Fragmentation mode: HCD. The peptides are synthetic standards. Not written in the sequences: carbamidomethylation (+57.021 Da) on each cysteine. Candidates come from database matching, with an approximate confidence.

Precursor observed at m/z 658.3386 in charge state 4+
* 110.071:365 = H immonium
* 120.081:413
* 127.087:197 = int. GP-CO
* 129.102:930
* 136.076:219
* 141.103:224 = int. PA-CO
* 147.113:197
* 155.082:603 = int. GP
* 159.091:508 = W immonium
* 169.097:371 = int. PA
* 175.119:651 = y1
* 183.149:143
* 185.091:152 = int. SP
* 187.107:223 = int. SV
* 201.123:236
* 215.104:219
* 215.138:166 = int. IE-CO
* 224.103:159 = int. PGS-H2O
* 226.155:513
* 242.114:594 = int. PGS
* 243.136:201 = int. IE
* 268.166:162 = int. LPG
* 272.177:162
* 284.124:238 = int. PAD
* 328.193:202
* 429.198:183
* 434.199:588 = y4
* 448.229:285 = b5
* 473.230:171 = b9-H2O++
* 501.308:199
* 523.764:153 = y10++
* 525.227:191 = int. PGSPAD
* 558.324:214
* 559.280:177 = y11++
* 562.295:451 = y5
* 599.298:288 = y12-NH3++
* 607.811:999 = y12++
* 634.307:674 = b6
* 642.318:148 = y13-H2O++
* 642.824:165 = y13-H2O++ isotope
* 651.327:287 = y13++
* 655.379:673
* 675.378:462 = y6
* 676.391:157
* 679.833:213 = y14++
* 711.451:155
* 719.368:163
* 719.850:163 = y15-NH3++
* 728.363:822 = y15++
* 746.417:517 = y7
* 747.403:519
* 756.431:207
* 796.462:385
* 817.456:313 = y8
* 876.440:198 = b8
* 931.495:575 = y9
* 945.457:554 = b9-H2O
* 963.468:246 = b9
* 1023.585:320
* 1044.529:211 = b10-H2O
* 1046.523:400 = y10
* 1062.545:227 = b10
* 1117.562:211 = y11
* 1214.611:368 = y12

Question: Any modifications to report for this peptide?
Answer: The answer is no.

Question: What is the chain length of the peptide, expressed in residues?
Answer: Peptide length = 26 residues.

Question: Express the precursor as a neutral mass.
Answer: The expression (m/z − 1.00728) × 4 evaluates to 2629.325 Da.

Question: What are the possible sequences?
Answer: GHGPVWIESVLPGSPADNAALKSGDR
Assignment confidence: 0.99

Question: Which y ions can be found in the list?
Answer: y1, y4, y5, y6, y7, y8, y9, y10, y11, y12, y13, y14 and y15.

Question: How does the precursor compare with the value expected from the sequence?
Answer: The calculated m/z comes out at 658.3385, for an error of +0.2 ppm.

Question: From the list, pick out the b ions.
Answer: b5, b6, b8, b9 and b10.